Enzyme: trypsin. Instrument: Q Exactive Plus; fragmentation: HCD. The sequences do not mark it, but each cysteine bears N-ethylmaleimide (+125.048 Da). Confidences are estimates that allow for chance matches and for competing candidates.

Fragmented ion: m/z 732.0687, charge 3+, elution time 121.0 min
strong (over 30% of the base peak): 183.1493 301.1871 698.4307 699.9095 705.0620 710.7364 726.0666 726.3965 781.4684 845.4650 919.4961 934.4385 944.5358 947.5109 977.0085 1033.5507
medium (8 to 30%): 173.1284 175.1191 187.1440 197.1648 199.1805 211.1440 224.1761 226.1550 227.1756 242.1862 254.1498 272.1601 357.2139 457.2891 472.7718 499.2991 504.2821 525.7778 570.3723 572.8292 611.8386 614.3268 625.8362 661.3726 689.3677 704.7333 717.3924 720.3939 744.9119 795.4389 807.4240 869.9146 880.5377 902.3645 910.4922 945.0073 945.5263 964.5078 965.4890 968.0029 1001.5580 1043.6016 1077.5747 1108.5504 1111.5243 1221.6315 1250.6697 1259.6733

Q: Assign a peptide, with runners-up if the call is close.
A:
1. KLDFTTTKDTVVM[+15.9949]QLRPGK 0.99

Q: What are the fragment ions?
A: [(301.1871, "y3"), (457.2891, "y4"), (570.3723, "y5"), (698.4307, "y6"), (845.4650, "y7"), (944.5358, "y8"), (472.7718, "y8(2+)"), (1043.6016, "y9"), (572.8292, "y10(2+)"), (1259.6733, "y11"), (744.9119, "y13(2+)"), (795.4389, "y14(2+)"), (919.4961, "y16(2+)"), (977.0085, "y17(2+)"), (1033.5507, "y18(2+)"), (689.3677, "y18(3+)"), (242.1862, "b2"), (357.2139, "b3"), (504.2821, "b4"), (807.4240, "b7"), (525.7778, "b9(2+)"), (1250.6697, "b11"), (625.8362, "b11(2+)"), (947.5109, "b16(2+)"), (781.4684, "y7-CH4SO"), (880.5377, "y8-CH4SO"), (910.4922, "y16-H2O(2+)"), (945.0073, "y17-CH4SO(2+)"), (968.0029, "y17-H2O(2+)"), (1001.5580, "y18-CH4SO(2+)"), (224.1761, "b2-H2O"), (710.7364, "precursor-CH4SO(3+)"), (726.0666, "precursor-H2O(3+)"), (726.3965, "precursor-NH3(3+)")]